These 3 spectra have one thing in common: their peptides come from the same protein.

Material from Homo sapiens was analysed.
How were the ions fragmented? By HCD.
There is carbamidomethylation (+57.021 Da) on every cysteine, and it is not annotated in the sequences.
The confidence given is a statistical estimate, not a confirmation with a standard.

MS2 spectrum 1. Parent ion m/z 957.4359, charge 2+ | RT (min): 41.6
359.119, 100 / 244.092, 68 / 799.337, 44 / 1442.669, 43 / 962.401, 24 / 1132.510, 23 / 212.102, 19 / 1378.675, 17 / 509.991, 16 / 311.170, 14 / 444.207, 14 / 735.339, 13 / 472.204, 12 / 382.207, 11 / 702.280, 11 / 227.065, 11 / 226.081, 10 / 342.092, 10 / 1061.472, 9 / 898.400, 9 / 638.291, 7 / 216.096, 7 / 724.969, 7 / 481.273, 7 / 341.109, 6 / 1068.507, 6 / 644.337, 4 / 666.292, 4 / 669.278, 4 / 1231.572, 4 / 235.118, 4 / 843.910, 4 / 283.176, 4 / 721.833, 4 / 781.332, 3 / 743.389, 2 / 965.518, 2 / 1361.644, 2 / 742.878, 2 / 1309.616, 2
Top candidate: NEDIPNVAVYPHNGM[Oxidation]ID (confidence 99%)
Assigned peaks: int PN at 212.102 | a2 at 216.096 | b2-H2O at 226.081 | b2-NH3 at 227.065 | int PH at 235.118 | b2 at 244.092 | int PNV at 311.170 | b3-H2O at 341.109 | b3-NH3 at 342.092 | b3 at 359.119 | int PNVA at 382.207 | a4 at 444.207 | b4 at 472.204 | int PNVAV at 481.273 | y6-CH4SO at 638.291 | int PNVAVY at 644.337 | y6 at 702.280 | y13++ at 721.833 | y7-CH4SO at 735.339 | y7-H2O at 781.332 | y7 at 799.337 | y8-CH4SO at 898.400 | y8 at 962.401 | y9 at 1061.472 | y10-CH4SO at 1068.507 | y10 at 1132.510 | y11 at 1231.572 | y13-CH4SO at 1378.675 | y13 at 1442.669

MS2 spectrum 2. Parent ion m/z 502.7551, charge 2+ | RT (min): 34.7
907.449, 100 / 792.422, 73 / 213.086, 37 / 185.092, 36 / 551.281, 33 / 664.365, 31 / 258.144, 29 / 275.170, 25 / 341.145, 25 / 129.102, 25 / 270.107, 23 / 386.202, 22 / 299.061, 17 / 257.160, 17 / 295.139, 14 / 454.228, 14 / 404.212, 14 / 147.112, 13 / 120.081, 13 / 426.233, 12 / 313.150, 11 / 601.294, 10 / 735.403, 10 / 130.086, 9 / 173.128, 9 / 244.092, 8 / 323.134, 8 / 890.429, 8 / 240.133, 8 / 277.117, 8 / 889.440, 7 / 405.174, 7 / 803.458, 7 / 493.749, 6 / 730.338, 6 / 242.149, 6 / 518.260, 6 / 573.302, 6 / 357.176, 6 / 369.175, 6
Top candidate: PDGALFEQK (confidence 99%)
Assigned peaks: F immonium at 120.081 | y1-H2O at 129.102 | y1-NH3 at 130.086 | y1 at 147.112 | a2 at 185.092 | b2 at 213.086 | int GAL at 242.149 | int DGA at 244.092 | y2-H2O at 257.160 | y2-NH3 at 258.144 | b3 at 270.107 | y2 at 275.170 | int FE at 277.117 | a4 at 313.150 | b4-H2O at 323.134 | b4 at 341.145 | int DGAL at 357.176 | y3-H2O at 386.202 | y3 at 404.212 | int FEQ at 405.174 | a5 at 426.233 | b5 at 454.228 | precursor-H2O++ at 493.749 | int LFEQ at 518.260 | y4 at 551.281 | a6 at 573.302 | b6 at 601.294 | y5 at 664.365 | b7 at 730.338 | y6 at 735.403 | y7 at 792.422 | y8-H2O at 889.440 | y8-NH3 at 890.429 | y8 at 907.449

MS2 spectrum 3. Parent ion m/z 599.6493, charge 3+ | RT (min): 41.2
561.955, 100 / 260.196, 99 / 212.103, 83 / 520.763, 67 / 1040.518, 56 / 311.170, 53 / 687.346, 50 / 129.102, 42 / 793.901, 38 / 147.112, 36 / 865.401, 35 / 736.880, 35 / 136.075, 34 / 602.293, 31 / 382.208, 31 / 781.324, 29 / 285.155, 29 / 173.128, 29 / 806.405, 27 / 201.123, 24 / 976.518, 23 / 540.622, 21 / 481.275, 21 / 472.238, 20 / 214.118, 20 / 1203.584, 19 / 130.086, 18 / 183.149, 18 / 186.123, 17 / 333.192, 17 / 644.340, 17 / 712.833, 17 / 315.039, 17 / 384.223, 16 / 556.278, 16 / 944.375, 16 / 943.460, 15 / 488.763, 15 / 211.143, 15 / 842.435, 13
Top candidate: IPNVAVYPHNGM[Oxidation]IDLK (confidence 99%)
Assigned peaks: y1-H2O at 129.102 | y1-NH3 at 130.086 | Y immonium at 136.075 | y1 at 147.112 | a2 at 183.149 | int NV-CO at 186.123 | b2 at 211.143 | int PN at 212.103 | int NV at 214.118 | y2 at 260.196 | int NVA at 285.155 | int PNV at 311.170 | int PNVA at 382.208 | int NVAV at 384.223 | y8++ at 472.238 | int PNVAV at 481.275 | y9-CH4SO++ at 488.763 | y9++ at 520.763 | y15+++ at 561.955 | y10++ at 602.293 | int PNVAVY at 644.340 | y12++ at 687.346 | y13++ at 736.880 | y14++ at 793.901 | y7 at 806.405 | y15++ at 842.435 | y8 at 943.460 | y9-CH4SO at 976.518 | y9 at 1040.518 | y10 at 1203.584

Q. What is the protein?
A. Sodium/potassium-transporting ATPase subunit beta-3 (ATP1B3, P54709).

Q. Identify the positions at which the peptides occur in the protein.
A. PDGALFEQK (129-137), NEDIPNVAVYPHNGMID (195-211), IPNVAVYPHNGMIDLK (198-213).

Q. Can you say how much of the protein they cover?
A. They account for 28 of the protein's 279 residues (10%).